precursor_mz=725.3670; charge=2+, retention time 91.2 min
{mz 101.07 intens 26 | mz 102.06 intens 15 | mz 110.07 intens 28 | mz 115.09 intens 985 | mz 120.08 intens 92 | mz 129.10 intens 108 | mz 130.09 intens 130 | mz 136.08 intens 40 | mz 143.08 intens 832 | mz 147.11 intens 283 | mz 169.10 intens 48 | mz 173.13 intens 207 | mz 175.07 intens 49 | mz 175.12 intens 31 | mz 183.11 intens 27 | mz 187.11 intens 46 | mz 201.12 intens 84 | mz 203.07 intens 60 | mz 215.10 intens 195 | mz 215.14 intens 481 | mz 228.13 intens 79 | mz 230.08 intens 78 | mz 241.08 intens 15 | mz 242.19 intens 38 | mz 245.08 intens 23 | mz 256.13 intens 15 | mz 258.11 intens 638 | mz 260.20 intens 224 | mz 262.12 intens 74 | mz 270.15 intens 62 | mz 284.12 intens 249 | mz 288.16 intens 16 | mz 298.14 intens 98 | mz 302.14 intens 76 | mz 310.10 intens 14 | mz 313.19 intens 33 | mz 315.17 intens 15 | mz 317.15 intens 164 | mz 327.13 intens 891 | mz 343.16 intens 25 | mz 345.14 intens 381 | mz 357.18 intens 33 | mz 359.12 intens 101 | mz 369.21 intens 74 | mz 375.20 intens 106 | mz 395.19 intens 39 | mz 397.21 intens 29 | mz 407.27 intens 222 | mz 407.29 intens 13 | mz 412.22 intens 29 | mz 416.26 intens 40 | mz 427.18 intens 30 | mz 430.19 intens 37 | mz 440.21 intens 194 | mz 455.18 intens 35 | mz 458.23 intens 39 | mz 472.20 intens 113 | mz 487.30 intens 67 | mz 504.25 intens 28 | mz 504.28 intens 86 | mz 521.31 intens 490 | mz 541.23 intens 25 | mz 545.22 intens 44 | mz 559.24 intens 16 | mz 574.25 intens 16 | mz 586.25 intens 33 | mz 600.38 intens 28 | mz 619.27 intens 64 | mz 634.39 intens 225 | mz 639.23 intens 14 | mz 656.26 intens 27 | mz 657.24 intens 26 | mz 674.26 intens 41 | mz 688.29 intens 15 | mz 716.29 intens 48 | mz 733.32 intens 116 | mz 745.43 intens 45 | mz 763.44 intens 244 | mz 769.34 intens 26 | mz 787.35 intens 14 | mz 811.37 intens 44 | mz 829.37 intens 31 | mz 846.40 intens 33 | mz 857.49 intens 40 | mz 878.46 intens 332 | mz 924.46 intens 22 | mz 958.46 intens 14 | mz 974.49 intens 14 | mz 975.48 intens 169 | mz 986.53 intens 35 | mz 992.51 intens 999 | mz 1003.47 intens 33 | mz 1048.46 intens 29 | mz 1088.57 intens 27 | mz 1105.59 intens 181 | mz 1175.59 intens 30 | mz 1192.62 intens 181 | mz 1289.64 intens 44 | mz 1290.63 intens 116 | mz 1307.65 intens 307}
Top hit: (+43.01)-VDSLNDEINFLK 99%
Molecular formula: C63H100N16O23; Calculated mass: 1448.7147 Da; Error: +3.3 ppm; Bonds covered: 11 of 11; Species: Homo sapiens; Measured neutral mass: 1448.719 Da; Stretches of unproven order: none
Peak assignments: 147.11 (y1); 260.20 (y2); 407.27 (y3); 521.31 (y4); 634.39 (y5); 763.44 (y6); 878.46 (y7); 992.51 (y8); 1105.59 (y9); 1192.62 (y10); 1307.65 (y11); 143.08 (b1); 258.11 (b2); 345.14 (b3); 458.23 (b4); 129.10 (y1-18); 130.09 (y1-17); 242.19 (y2-18); 504.28 (y4-17); 745.43 (y6-18); 974.49 (y8-18); 975.48 (y8-17); 1088.57 (y9-17); 1175.59 (y10-17); 1289.64 (y11-18); 1290.63 (y11-17); 327.13 (b3-18); 440.21 (b4-18); 115.09 (a1); 317.15 (a3); 173.13 (int SL-28); 175.07 (int DS-28); 183.11 (int SL-18); 201.12 (int SL); 203.07 (int DS); 228.13 (int LN); 230.08 (int ND); 245.08 (int DE); 262.12 (int NF); 315.17 (int SLN); 343.16 (int LND); 357.18 (int EIN); 359.12 (int NDE); 375.20 (int INF); 430.19 (int DSLN); 472.20 (int LNDE); 504.25 (int EINF); 102.06 (Imm-E); 120.08 (Imm-F)

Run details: Species of origin: Homo sapiens. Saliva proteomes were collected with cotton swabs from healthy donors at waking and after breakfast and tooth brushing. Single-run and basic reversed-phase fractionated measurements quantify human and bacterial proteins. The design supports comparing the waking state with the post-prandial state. Sample conditions: material: saliva; clinical group: healthy; fraction: 1. The protein sample was treated with trypsin for digestion. Method used for fragmentation: HCD.